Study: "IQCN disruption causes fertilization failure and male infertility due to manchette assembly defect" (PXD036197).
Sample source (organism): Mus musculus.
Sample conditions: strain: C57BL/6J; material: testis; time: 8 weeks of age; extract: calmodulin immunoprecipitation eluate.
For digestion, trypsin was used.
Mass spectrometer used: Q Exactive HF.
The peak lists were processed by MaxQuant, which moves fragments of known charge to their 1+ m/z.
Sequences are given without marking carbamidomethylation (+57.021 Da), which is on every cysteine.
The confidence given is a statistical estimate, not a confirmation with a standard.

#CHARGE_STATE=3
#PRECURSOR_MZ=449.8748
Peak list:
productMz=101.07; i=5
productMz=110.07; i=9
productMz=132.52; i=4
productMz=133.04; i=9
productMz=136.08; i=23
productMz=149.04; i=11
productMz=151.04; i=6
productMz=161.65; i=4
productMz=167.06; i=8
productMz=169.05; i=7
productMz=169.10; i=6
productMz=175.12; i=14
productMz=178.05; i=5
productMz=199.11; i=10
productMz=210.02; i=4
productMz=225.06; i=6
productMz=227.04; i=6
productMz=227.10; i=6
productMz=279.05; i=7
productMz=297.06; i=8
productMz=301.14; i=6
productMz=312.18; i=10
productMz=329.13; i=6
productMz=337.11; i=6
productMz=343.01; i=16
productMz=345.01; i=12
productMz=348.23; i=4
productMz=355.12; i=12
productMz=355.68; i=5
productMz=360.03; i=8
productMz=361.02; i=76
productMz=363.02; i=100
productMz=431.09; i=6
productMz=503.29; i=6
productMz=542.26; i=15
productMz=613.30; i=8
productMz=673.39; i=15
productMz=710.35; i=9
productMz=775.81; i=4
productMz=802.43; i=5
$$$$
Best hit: CSVQYPATEHR
ID confidence: near certain, 99%
Mods: only the fixed ones | Precursor error: -0.9 ppm | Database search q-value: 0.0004 | Measured neutral mass: 1346.603 Da | Order not fixed by the main ion series: C1-Y5, T8-E9
Annotated peaks: y(1) (175.12), y(2) (312.18), y(4) (542.26), y(5) (613.30), y(6) (710.35), y(6)^2 (355.68), b(3)-H2O (329.13), a(1) (133.04), imm(Q) (101.07), imm(H) (110.07), imm(Y) (136.08)